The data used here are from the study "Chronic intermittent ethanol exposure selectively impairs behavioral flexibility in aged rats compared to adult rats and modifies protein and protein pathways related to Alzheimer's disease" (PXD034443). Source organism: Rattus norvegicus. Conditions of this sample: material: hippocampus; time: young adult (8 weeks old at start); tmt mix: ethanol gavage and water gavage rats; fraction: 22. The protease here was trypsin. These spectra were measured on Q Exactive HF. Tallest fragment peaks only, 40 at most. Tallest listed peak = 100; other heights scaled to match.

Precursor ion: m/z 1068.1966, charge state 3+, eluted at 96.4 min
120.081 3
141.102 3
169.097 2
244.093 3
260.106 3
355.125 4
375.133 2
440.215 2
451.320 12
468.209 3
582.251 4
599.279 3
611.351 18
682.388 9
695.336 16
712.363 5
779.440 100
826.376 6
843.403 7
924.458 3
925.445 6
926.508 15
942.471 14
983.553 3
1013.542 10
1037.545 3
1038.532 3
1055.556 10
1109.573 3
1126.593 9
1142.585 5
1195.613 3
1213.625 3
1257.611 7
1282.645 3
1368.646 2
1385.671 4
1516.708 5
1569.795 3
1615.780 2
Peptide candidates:
#1 QQDLNIMVLASSSTVVMQDESFPAC[Carbamidomethyl]K[TMTpro] (0.99)
PTMs: carbamidomethylation on C25 and a TMTpro tag on K26
Molecular formula: C130[13C]7H225N33[15N]2O46S3
Error: -0.0 ppm
Intensity explained: 98%
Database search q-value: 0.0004
Protein match: Microtubule-associated protein 1B (Map1b, P15205)
Species: Rattus norvegicus
What each peak is: y1 = 451.320, y2 = 611.351, y3 = 682.388, y4 = 779.440, y5 = 926.508, y6 = 1013.542, y7 = 1142.585, y8 = 1257.611, y9 = 1385.671, y10 = 1516.708, y11 = 1615.780, b5 = 599.279, b6 = 712.363, b7 = 843.403, b8 = 942.471, b9 = 1055.556, b10 = 1126.593, b11 = 1213.625, y9-NH3 = 1368.646, b3-NH3 = 355.125, b4-NH3 = 468.209, b5-NH3 = 582.251, b6-NH3 = 695.336, b7-NH3 = 826.376, b8-H2O = 924.458, b8-NH3 = 925.445, b9-H2O = 1037.545, b9-NH3 = 1038.532, b10-NH3 = 1109.573, b11-H2O = 1195.613, b12-H2O = 1282.645, b15-H2O = 1569.795, internal PA-CO = 141.102, internal PA = 169.097, internal QD = 244.093, internal MQ = 260.106, internal MQD = 375.133, imm F = 120.081